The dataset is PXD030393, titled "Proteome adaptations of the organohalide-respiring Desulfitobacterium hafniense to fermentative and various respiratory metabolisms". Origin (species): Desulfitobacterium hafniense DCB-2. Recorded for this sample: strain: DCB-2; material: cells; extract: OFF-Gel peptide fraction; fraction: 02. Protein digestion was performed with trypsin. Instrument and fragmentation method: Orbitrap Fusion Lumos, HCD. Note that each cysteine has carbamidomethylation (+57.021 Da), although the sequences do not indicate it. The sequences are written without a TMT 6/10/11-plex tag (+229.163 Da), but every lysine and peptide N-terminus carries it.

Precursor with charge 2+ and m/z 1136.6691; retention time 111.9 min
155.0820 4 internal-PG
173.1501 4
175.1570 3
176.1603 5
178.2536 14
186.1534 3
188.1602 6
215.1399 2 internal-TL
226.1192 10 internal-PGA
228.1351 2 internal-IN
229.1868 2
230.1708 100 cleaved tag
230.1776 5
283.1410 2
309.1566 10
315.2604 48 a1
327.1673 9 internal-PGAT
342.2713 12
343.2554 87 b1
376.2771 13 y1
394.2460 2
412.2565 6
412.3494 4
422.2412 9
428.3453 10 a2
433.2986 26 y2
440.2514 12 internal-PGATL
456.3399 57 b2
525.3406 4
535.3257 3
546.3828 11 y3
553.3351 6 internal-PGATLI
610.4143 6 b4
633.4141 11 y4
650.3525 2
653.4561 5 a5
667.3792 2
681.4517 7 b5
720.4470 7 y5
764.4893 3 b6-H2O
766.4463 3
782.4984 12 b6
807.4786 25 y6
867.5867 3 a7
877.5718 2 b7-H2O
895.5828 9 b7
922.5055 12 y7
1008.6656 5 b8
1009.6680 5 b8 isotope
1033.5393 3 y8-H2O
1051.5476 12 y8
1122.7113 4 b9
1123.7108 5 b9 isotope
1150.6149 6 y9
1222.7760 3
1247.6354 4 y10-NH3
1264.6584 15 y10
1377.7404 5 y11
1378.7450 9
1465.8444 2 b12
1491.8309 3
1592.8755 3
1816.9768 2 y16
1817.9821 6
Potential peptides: {"ILPGATLINVEDSSSLGK": "99%"}
Modified residues: only the fixed ones
Monoisotopic mass: 2271.3092 Da
Mass error: +6.4 ppm
Share of listed intensity explained: 82%
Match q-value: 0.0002
Measured neutral mass: 2271.324 Da